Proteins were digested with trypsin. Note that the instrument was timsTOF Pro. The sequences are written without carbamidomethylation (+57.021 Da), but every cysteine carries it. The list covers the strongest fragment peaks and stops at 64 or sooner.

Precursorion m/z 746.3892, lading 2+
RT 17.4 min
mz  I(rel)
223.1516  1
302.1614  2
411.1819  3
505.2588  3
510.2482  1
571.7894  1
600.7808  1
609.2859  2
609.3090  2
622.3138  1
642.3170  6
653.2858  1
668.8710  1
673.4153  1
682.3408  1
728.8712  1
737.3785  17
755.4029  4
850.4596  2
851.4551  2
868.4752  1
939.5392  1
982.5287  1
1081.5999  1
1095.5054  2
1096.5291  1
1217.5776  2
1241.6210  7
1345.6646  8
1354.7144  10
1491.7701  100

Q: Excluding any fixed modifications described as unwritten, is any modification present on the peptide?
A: No modification to report.

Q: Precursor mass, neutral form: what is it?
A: 1490.764 Da, the result of (m/z minus 1.00728) times 2.

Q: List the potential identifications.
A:
- HLCVNLIHDDKK: secure

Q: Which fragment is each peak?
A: 223.1516 = a2 | 411.1819 = b3 | 505.2588 = y4 | 510.2482 = b4 | 600.7808 = b10-NH3^2 | 609.2859 = b10^2 | 642.3170 = y5 | 737.3785 = b6 | 755.4029 = y6 | 850.4596 = b7 | 851.4551 = y7-NH3 | 868.4752 = y7 | 982.5287 = y8 | 1081.5999 = y9 | 1217.5776 = b10 | 1241.6210 = y10 | 1345.6646 = b11 | 1354.7144 = y11 | 1491.7701 = precursor

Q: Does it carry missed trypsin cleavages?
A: 1 (after K11).

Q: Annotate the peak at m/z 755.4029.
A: The peak at m/z 755.4029 comes from y6, that is, the last 6 residues (IHDDKK), charge 1+.